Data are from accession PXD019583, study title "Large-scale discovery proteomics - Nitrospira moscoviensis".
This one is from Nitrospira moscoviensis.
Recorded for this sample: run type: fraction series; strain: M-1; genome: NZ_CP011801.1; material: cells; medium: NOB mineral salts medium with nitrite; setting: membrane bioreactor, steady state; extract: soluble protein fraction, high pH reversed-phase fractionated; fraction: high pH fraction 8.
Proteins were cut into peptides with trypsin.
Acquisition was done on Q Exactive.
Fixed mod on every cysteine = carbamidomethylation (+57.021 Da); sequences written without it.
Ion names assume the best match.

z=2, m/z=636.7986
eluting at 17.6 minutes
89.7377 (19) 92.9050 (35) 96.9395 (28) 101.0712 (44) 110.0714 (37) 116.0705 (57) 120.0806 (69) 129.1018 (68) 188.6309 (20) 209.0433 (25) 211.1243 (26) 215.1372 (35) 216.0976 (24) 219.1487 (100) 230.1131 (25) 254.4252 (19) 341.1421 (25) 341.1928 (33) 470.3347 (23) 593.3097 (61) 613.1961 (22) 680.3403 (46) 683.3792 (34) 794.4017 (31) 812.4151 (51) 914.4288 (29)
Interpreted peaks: 101.07 [Imm-Q], 110.07 [Imm-H], 116.07 [y1], 120.08 [Imm-F], 341.14 [b3-H2O], 341.19 [int. PSR], 593.31 [y5], 680.34 [y6]
Likeliest peptide: ETQSFSPSRHP
Posterior probability: 0.90
Mods: none | Error: -5.4 ppm | Share of listed intensity explained: 38% | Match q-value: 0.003 | Protein: Transcriptional regulatory protein DevR (DosR) (devR, A0A0K2G7Q0) | Position in protein: 214-224 | Taxon: Nitrospira moscoviensis | Measured neutral mass: 1271.583 Da